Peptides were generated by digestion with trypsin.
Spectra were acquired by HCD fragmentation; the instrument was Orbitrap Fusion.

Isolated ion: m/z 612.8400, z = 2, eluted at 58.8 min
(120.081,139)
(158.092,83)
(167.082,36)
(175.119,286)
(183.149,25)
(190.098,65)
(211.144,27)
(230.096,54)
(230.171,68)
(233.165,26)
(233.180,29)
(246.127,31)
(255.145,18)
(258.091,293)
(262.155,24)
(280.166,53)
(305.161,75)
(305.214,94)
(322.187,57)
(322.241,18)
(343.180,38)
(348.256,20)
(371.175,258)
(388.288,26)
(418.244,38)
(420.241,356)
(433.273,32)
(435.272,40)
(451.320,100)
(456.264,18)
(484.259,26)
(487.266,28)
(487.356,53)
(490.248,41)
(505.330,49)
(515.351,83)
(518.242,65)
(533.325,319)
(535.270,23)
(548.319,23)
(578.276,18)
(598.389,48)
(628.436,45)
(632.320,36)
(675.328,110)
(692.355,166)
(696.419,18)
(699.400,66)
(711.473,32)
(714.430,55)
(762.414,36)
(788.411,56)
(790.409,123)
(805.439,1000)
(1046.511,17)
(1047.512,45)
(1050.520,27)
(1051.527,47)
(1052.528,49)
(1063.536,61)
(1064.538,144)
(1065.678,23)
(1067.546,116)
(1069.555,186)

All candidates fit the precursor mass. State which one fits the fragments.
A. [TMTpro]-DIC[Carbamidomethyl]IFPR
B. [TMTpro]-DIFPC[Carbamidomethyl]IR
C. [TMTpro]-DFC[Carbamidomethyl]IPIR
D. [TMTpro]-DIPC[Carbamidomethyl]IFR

Option D.

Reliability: very high
Labelled peaks: 120.08: immonium F; 158.09: y1-17; 175.12: y1; 183.15: int. IP-28; 211.14: int. IP; 230.10: int. PC[Carbamidomethyl]-28; 258.09: int. PC[Carbamidomethyl]; 305.16: y2-17; 305.21: intact tag; 322.19: y2; 371.18: int. IPC[Carbamidomethyl]; 418.24: y3-17; 420.24: b1; 435.27: y3; 484.26: int. IPC[Carbamidomethyl]I; 505.33: a2; 518.24: int. PC[Carbamidomethyl]IF; 533.33: b2; 578.28: y4-17; 675.33: y5-17; 692.36: y5; 762.41: a4; 788.41: y6-17; 790.41: b4; 805.44: y6